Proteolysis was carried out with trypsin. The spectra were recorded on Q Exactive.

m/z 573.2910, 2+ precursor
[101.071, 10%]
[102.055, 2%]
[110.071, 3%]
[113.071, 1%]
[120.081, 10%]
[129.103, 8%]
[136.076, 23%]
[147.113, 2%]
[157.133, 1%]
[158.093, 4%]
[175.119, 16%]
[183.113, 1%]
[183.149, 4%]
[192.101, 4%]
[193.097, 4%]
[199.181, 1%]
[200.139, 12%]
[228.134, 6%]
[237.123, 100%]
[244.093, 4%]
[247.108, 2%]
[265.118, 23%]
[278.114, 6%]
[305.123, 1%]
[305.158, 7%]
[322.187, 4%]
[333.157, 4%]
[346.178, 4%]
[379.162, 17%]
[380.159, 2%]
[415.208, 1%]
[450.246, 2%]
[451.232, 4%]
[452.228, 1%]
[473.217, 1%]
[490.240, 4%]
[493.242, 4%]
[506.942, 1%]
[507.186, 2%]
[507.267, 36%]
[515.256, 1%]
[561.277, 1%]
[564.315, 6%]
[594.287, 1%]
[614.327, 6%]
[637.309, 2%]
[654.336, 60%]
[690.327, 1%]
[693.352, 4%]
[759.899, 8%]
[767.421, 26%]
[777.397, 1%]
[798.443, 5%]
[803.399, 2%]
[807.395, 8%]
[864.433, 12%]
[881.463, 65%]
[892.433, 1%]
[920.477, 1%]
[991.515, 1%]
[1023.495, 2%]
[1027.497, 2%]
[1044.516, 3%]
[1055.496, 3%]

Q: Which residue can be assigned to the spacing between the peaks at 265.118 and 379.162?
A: The two peaks differ by 114.044; this matches asparagine (N), residue mass 114.043.

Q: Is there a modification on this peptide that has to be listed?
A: No modifications to list.

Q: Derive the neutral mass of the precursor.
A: First m/z − 1.00728, then × 2: 1144.567 Da.

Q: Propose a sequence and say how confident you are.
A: TYNLFGQFR
P(correct): 99%
Other contenders: none close

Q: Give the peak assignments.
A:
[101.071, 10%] imm Q
[102.055, 2%] n/a
[110.071, 3%] n/a
[113.071, 1%] n/a
[120.081, 10%] imm F
[129.103, 8%] n/a
[136.076, 23%] imm Y
[147.113, 2%] n/a
[157.133, 1%] n/a
[158.093, 4%] y1-NH3+
[175.119, 16%] y1+
[183.113, 1%] n/a
[183.149, 4%] n/a
[192.101, 4%] n/a
[193.097, 4%] n/a
[199.181, 1%] n/a
[200.139, 12%] internal-NL-CO
[228.134, 6%] internal-NL
[237.123, 100%] a2+
[244.093, 4%] n/a
[247.108, 2%] b2-H2O+
[265.118, 23%] b2+
[278.114, 6%] internal-YN
[305.123, 1%] n/a
[305.158, 7%] y2-NH3+
[322.187, 4%] y2+
[333.157, 4%] internal-FGQ
[346.178, 4%] n/a
[379.162, 17%] b3+
[380.159, 2%] n/a
[415.208, 1%] n/a
[450.246, 2%] y3+
[451.232, 4%] n/a
[452.228, 1%] n/a
[473.217, 1%] n/a
[490.240, 4%] y4-NH3+
[493.242, 4%] n/a
[506.942, 1%] n/a
[507.186, 2%] n/a
[507.267, 36%] y4+
[515.256, 1%] n/a
[561.277, 1%] n/a
[564.315, 6%] n/a
[594.287, 1%] n/a
[614.327, 6%] n/a
[637.309, 2%] y5-NH3+
[654.336, 60%] y5+
[690.327, 1%] n/a
[693.352, 4%] n/a
[759.899, 8%] n/a
[767.421, 26%] y6+
[777.397, 1%] n/a
[798.443, 5%] n/a
[803.399, 2%] n/a
[807.395, 8%] n/a
[864.433, 12%] y7-NH3+
[881.463, 65%] y7+
[892.433, 1%] n/a
[920.477, 1%] n/a
[991.515, 1%] n/a
[1023.495, 2%] n/a
[1027.497, 2%] y8-NH3+
[1044.516, 3%] n/a
[1055.496, 3%] n/a

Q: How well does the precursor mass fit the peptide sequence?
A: The calculated m/z equals 573.2905; accordingly, the error equals +0.8 ppm.

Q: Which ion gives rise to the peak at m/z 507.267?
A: The peak at m/z 507.267 is assigned to y4+, which represents the last 4 residues (GQFR), charge 1+.

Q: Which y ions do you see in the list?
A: y1, y2, y3, y4, y5, y6 and y7.